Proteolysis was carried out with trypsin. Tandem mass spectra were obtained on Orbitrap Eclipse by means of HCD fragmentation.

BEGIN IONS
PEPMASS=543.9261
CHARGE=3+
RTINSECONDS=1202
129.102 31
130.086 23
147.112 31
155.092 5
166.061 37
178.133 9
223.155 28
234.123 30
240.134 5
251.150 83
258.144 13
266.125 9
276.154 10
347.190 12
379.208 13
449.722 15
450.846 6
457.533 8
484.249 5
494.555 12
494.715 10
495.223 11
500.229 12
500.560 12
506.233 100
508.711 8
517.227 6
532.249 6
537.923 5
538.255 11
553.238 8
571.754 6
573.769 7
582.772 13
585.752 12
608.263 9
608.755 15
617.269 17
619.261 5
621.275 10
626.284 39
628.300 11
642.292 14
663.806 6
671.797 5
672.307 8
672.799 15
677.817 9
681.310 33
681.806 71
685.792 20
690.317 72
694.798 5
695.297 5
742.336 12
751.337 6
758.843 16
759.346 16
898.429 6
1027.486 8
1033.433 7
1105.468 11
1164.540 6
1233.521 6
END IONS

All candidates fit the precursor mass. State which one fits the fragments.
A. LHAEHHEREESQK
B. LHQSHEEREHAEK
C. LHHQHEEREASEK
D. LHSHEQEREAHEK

Best fit: B
Ion types: b and y; matched: 5 for A, 18 for B, 7 for C and 11 for D.

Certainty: 99%
Marked peaks: 129.102 y1-H2O; 130.086 y1-NH3; 147.112 y1; 223.155 a2; 251.150 b2; 258.144 y2-H2O; 266.125 internal HQ; 276.154 y2; 347.190 y3; 379.208 b3; 449.722 y7^2; 484.249 y4; 506.233 y12^3; 537.923 p-H2O^3; 538.255 p-NH3^3; 573.769 b9^2; 582.772 y9^2; 626.284 y10^2; 642.292 b10^2; 677.817 b11^2; 681.310 y11-H2O^2; 681.806 y11-NH3^2; 690.317 y11^2; 742.336 b12^2; 758.843 y12^2; 759.346 y12^2 iso1; 898.429 y7; 1027.486 y8; 1164.540 y9